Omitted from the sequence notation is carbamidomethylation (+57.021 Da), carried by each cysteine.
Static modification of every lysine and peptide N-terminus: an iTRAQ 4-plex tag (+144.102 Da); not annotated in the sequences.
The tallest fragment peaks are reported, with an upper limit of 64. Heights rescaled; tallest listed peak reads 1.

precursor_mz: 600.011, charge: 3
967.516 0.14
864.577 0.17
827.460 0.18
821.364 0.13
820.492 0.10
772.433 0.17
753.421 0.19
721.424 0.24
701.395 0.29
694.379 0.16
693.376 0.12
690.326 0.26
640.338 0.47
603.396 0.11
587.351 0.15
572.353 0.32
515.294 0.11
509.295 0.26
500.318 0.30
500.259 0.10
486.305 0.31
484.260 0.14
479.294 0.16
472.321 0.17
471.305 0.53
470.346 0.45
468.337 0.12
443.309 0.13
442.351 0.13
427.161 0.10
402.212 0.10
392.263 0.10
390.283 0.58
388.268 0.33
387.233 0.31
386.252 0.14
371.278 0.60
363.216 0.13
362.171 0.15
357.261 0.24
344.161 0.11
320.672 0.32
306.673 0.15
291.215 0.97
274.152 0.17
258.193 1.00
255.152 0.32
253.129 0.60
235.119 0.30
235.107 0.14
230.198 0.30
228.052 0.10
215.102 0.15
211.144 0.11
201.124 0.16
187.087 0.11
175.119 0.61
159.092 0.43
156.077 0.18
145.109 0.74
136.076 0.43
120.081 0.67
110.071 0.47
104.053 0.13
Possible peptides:
1. LHNMIVDLDNVVK (confidence 99%)
Mods: only the fixed ones; Formula: C74[13C]6H136N20[15N]2O22S; Explained intensity: 38%; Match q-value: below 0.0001; Species: Mus musculus; Precursor neutral mass: 1797.011 Da
Fragment matches:
* 258.19 = b1
* 291.22 = y1
* 145.11 = whole tag
* 390.28 = y2
* 110.07 = immonium H
* 640.34 = b4
* 320.67 = b4²⁺
* 255.15 = b3²⁺
* 230.20 = a1
* 701.40 = y5-NH3
* 509.30 = b3
* 753.42 = b5
* 472.32 = y3-NH3
* 967.52 = b7
* 484.26 = b7²⁺
* 104.05 = immonium M
* 693.38 = y11-H2O²⁺
* 603.40 = y4

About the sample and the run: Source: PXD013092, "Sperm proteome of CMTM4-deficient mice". The biological source of the sample is Mus musculus. The peptides result from digestion with trypsin. The experiment used Q Exactive as its mass spectrometer.